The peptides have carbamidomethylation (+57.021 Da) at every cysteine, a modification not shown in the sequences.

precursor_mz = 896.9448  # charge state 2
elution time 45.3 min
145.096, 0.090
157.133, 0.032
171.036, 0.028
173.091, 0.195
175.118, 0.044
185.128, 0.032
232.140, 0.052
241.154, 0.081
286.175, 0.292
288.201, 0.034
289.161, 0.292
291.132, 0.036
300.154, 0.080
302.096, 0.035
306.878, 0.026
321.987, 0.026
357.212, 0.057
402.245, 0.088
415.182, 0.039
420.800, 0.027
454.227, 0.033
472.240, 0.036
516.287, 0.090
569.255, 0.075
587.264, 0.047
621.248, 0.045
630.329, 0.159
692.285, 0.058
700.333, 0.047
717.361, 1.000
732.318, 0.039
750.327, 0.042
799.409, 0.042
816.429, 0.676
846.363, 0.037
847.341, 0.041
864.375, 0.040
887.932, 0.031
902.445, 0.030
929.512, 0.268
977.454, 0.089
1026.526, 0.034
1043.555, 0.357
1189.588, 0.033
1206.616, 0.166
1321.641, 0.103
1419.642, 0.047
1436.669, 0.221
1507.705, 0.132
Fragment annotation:
145.096 → a2
157.133 → internal-AL-CO
173.091 → b2
175.118 → y1
185.128 → internal-AL
232.140 → y2
286.175 → b3
289.161 → y3
300.154 → internal-LAD
302.096 → internal-ADD
357.212 → b4
402.245 → y4
415.182 → internal-LADD
454.227 → b5-H2O
472.240 → b5
516.287 → y5
569.255 → b6-H2O
587.264 → b6
630.329 → y6
700.333 → y7-NH3
717.361 → y7
732.318 → b7-H2O
750.327 → b7
799.409 → y8-NH3
816.429 → y8
846.363 → b8-H2O
847.341 → b8-NH3
864.375 → b8
887.932 → precursor-H2O²⁺
929.512 → y9
977.454 → b9
1026.526 → y10-NH3
1043.555 → y10
1189.588 → y11-NH3
1206.616 → y11
1321.641 → y12
1419.642 → y13-NH3
1436.669 → y13
1507.705 → y14
Best candidate: TALADDYNLVSNNIGGR
How sure: 0.99
Elemental formula: C75H121N23O28; Theoretical neutral mass: 1791.8751 Da; Explained intensity: 93%; Bond coverage: 15 of 16; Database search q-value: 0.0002; Observed mass: 1791.875 Da; Order not shown by the fragments: T1-A2

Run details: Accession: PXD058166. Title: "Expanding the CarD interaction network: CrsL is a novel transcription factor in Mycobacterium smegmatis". Sample from Mycolicibacterium smegmatis. Conditions of this sample: material: cells; genotype: wild type (untagged); time: stationary phase (24 h); medium: Middlebrook 7H9 with 0.2% glycerol and 0.05% Tween 80; extract: anti-FLAG immunoprecipitation eluate. Proteins were subjected to digestion with trypsin. Acquisition details: instrument Orbitrap Fusion Lumos, fragmentation HCD.